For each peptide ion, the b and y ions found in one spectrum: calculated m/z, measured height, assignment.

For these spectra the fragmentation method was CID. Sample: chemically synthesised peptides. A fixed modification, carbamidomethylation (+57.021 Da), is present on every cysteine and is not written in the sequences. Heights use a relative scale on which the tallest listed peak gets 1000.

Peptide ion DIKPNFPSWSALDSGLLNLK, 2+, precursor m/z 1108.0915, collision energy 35
- 357.213  20 b3
- 374.240  30 y3
- 487.324  90 y4
- 522.308  50 y10^2+
- 568.309  20 b5
- 600.408  30 y5
- 657.429  30 y6
- 658.864  20 y12^2+
- 715.377  110 b6
- 744.461  380 y7
- 750.906  20 y14^2+
- 812.430  20 b7
- 824.441  70 y15^2+
- 859.488  110 y8
- 864.933  10 b16^2+
- 881.462  20 y16^2+
- 899.462  20 b8
- 921.475  110 b17^2+
- 929.989  700 y17^2+
- 972.572  80 y9
- 978.497  20 b18^2+
- 994.036  450 y18^2+
- 1035.039  40 b19^2+
- 1043.609  130 y10
- 1050.578  1000 y19^2+
- 1085.542  80 b9
- 1130.642  150 y11
- 1172.573  40 b10
- 1243.611  60 b11
- 1316.721  60 y12
- 1356.695  80 b12
- 1403.753  50 y13
- 1471.722  250 b13
- 1500.806  600 y14
- 1558.754  20 b14
- 1615.775  10 b15
- 1647.874  70 y15
- 1728.859  30 b16
- 1761.917  20 y16
- 1841.943  60 b17
- 1858.970  420 y17

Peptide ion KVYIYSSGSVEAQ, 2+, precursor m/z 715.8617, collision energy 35
- 218.114  120 y2
- 228.171  10 b2
- 347.156  110 y3
- 377.710  10 b6^2+
- 391.234  120 b3
- 421.226  10 b7^2+
- 446.225  100 y4
- 449.737  20 b8^2+
- 504.318  690 b4
- 533.257  70 y5
- 542.787  30 b10^2+
- 590.278  180 y6
- 607.309  160 b11^2+
- 642.827  490 b12^2+
- 667.381  930 b5
- 677.310  290 y7
- 754.413  280 b6
- 764.342  610 y8
- 841.445  250 b7
- 898.467  150 b8
- 927.405  760 y9
- 985.499  160 b9
- 1040.490  240 y10
- 1084.567  650 b10
- 1203.553  140 y11
- 1213.610  680 b11
- 1284.647  1000 b12
- 1302.621  20 y12

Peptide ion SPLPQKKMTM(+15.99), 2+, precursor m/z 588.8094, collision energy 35
- 185.092  60 b2
- 267.101  80 y2
- 298.176  190 b3
- 391.699  10 y6^2+
- 395.229  10 b4
- 398.141  30 y3
- 440.225  780 y7^2+
- 455.763  60 b8^2+
- 496.767  600 y8^2+
- 506.286  140 b9^2+
- 523.287  100 b5
- 526.236  90 y4
- 545.293  90 y9^2+
- 651.382  40 b6
- 654.331  80 y5
- 779.477  100 b7
- 782.390  50 y6
- 879.443  1000 y7
- 910.518  60 b8
- 992.527  70 y8
- 1011.566  70 b9

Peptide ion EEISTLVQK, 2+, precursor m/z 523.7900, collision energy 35
- 259.092  115 b2
- 275.171  230 y2
- 372.177  57 b3
- 374.240  333 y3
- 394.747  368 y7^2+
- 459.209  34 b4
- 487.324  586 y4
- 560.256  23 b5
- 588.372  460 y5
- 673.340  23 b6
- 675.404  1000 y6
- 772.409  34 b7
- 788.488  241 y7
- 900.467  69 b8

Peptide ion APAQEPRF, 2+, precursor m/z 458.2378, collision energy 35
- 166.086  30 y1
- 169.097  80 b2
- 240.134  50 b3
- 338.674  10 y5^2+
- 368.193  60 b4
- 374.193  70 y6^2+
- 375.698  50 b7^2+
- 419.240  390 y3
- 422.719  1000 y7^2+
- 497.235  140 b5
- 548.283  210 y4
- 676.341  160 y5
- 747.378  260 y6
- 750.389  10 b7
- 844.431  10 y7

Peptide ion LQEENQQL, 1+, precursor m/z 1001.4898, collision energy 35
- 371.193  90 b3
- 388.219  40 y3
- 500.235  70 b4
- 502.262  150 y4
- 614.278  220 b5
- 631.305  90 y5
- 742.337  700 b6
- 760.347  250 y6
- 870.395  1000 b7
- 888.406  40 y7

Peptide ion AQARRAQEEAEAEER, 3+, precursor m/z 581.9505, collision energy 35
- 175.119  62 y1
- 200.103  12 b2
- 292.175  25 b5^2+
- 304.162  457 y2
- 391.723  25 b7^2+
- 433.204  25 y3
- 456.244  136 b8^2+
- 504.241  173 y4
- 520.765  99 b9^2+
- 556.284  74 b10^2+
- 620.805  210 b11^2+
- 633.284  74 y5
- 656.324  136 b12^2+
- 659.305  37 y11^2+
- 704.321  148 y6
- 720.845  1000 b13^2+
- 772.874  25 y13^2+
- 785.366  247 b14^2+
- 833.364  74 y7
- 962.406  25 y8

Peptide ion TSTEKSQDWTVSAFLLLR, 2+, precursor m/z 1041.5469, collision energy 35
- 401.287  110 y3
- 419.177  50 b4
- 514.371  90 y4
- 532.238  10 b9^2+
- 547.272  60 b5
- 582.762  10 b10^2+
- 603.356  20 y10^2+
- 634.304  70 b6
- 660.869  10 y11^2+
- 661.440  120 y5
- 675.812  10 b12^2+
- 724.898  20 y12^2+
- 732.477  130 y6
- 762.363  100 b7
- 768.414  20 y13^2+
- 784.865  20 b14^2+
- 819.509  520 y7
- 832.462  240 y14^2+
- 841.407  50 b15^2+
- 877.390  470 b8
- 896.983  140 y15^2+
- 897.949  50 b16^2+
- 918.577  330 y8
- 947.507  240 y16^2+
- 954.491  40 b17^2+
- 991.023  80 y17^2+
- 1019.625  990 y9
- 1063.469  100 b9
- 1164.517  60 b10
- 1205.704  1000 y10
- 1263.585  180 b11
- 1320.731  480 y11
- 1350.617  50 b12
- 1421.654  70 b13
- 1448.790  350 y12
- 1535.822  890 y13
- 1568.723  40 b14
- 1663.917  50 y14
- 1681.807  50 b15
- 1792.959  10 y15
- 1794.891  60 b16
- 1907.975  80 b17

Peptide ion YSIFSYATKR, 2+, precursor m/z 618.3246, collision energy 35
- 175.119  10 y1
- 251.103  110 b2
- 303.214  50 y2
- 319.685  40 y5^2+
- 363.201  30 y6^2+
- 364.187  50 b3
- 404.262  130 y3
- 436.735  250 y7^2+
- 475.299  300 y4
- 493.277  720 y8^2+
- 511.255  70 b4
- 531.269  30 b9^2+
- 536.793  510 y9^2+
- 598.287  50 b5
- 638.362  370 y5
- 725.394  880 y6
- 761.350  40 b6
- 872.462  1000 y7
- 985.547  190 y8
- 1061.530  10 b9
- 1072.579  50 y9

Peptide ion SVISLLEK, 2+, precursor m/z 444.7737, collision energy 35
- 187.108  270 b2
- 300.192  60 b3
- 351.723  60 y6^2+
- 389.239  20 y3
- 502.324  20 y4
- 589.356  180 y5
- 702.440  1000 y6
- 742.435  10 b7

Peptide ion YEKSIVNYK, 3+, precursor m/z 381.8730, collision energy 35
- 147.113  125 y1
- 155.592  21 y2^2+
- 211.108  10 b3^2+
- 212.613  21 y3^2+
- 254.624  31 b4^2+
- 262.147  188 y4^2+
- 293.113  125 b2
- 310.176  115 y2
- 311.166  115 b5^2+
- 318.689  62 y5^2+
- 360.700  365 b6^2+
- 362.205  115 y6^2+
- 417.721  104 b7^2+
- 421.208  62 b3
- 424.219  760 y3
- 426.253  417 y7^2+
- 490.774  552 y8^2+
- 499.253  73 b8^2+
- 508.240  135 b4
- 523.287  1000 y4
- 621.324  188 b5
- 636.372  31 y5
- 720.393  10 b6
- 723.404  62 y6

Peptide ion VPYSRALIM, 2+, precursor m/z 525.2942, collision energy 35
- 150.058  20 y1
- 197.128  40 b2
- 263.142  120 y2
- 360.192  20 b3
- 394.227  120 b7^2+
- 427.234  50 y7^2+
- 447.224  10 b4
- 450.769  460 b8^2+
- 475.760  1000 y8^2+
- 603.325  40 b5
- 674.362  30 b6
- 690.397  90 y6
- 787.446  310 b7
- 853.460  200 y7
- 900.530  220 b8
- 950.513  60 y8

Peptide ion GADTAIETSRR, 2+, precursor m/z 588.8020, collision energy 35
- 175.119  30 y1
- 244.093  20 b3
- 324.675  10 y5^2+
- 345.140  20 b4
- 381.217  30 y6^2+
- 416.178  60 b5
- 467.259  1000 y8^2+
- 501.746  20 b10^2+
- 519.300  80 y4
- 524.773  130 y9^2+
- 529.262  30 b6
- 560.291  40 y10^2+
- 648.342  30 y5
- 658.304  30 b7
- 759.352  90 b8
- 761.426  20 y6
- 1002.485  90 b10